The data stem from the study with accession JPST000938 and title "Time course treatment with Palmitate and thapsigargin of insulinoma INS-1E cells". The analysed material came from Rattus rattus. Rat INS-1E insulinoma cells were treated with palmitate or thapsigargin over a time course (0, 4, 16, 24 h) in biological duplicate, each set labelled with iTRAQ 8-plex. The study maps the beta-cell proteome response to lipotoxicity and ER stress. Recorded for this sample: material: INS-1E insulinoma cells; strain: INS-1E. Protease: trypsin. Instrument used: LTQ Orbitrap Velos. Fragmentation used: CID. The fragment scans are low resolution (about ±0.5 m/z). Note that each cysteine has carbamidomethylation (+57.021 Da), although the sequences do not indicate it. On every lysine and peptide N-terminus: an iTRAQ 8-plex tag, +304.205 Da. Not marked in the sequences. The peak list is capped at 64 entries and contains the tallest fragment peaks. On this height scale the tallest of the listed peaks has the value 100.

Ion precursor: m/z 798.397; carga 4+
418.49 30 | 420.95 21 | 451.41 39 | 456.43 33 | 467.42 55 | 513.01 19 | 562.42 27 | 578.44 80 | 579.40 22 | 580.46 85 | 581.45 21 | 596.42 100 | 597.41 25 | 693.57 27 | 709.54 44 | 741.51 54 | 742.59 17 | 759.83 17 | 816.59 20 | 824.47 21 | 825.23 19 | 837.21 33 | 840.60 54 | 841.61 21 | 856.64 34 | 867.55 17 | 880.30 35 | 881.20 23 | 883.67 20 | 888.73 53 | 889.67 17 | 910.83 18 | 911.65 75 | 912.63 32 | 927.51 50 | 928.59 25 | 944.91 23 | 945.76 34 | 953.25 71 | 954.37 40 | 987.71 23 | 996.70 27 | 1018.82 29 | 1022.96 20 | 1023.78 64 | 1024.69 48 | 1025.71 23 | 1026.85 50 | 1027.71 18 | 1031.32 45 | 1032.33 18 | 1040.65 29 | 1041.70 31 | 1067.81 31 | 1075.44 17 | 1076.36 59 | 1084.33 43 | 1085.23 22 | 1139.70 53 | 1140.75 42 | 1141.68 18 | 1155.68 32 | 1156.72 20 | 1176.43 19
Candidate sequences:
1. LCYVALDFEQEM(diox)ATAASSSSLEK [fairly high, 85%]
2. something unlisted [very low, 15%]
Mods: dioxidation on M12
Chemical formula: C123[13C]14H220N32[15N]2O48S2
Cleavages seen: 16 of 22
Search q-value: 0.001
Order taken from the database: M12-A16
Explained peaks: 451.41: y1, 580.46: y2, 693.57: y3, 867.55: y5, 1041.70: y7, 824.47: y13++, 888.73: y14++, 953.25: y15++, 1026.85: y16++, 1084.33: y17++, 1176.43: y19++, 418.49: b1, 578.44: b2, 741.51: b3, 840.60: b4, 911.65: b5, 1139.70: b7, 837.21: b11++, 562.42: y2-H2O, 996.70: a6, 579.40: b2 13C, 581.45: y2 13C, 742.59: b3 13C, 841.61: b4 13C, 912.63: b5 13C